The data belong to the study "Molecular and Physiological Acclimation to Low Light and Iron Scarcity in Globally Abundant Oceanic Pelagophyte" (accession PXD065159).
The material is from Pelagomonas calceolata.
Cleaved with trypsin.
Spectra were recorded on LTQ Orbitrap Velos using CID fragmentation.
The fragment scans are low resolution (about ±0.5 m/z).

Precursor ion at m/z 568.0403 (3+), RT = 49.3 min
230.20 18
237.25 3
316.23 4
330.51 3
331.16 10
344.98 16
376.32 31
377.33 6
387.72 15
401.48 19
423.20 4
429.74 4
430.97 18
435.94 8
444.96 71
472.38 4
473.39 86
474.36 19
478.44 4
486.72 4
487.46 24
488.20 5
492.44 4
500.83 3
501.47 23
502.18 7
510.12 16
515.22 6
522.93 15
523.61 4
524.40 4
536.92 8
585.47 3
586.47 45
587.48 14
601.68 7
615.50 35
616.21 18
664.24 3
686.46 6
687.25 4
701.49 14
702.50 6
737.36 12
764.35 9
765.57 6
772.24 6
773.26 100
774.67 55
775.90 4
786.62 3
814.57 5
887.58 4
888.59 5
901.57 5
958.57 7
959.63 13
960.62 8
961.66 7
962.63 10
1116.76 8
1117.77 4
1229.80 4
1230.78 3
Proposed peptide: (tmt)-TK(tmt)LSIDLPK(tmt), high, 99%
Modified residues: a TMT 6/10/11-plex tag on the N-terminus, a TMT 6/10/11-plex tag on K2 and a TMT 6/10/11-plex tag on K9
Formula: C70[13C]12H143N14[15N]3O20
Error: -1.1 ppm
Explained intensity: 49%
Bond coverage: 8 of 8
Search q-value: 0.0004
Order not shown by the fragments: none
What each peak is: y2^2 237.25 | b1 331.16 | b2^2 344.98 | y1 376.32 | y1 13C 377.33 | b3^2 401.48 | b4-18^2 435.94 | b4^2 444.96 | y2 473.39 | y2 13C 474.36 | b5^2 501.47 | y3 586.47 | y3 13C 587.48 | b7^2 615.50 | y8^2 686.46 | y4 701.49 | y4 13C 702.50 | y5 814.57 | b4 888.59 | y6 901.57 | b6 1116.76 | b6 13C 1117.77 | b7 1229.80 | b7 13C 1230.78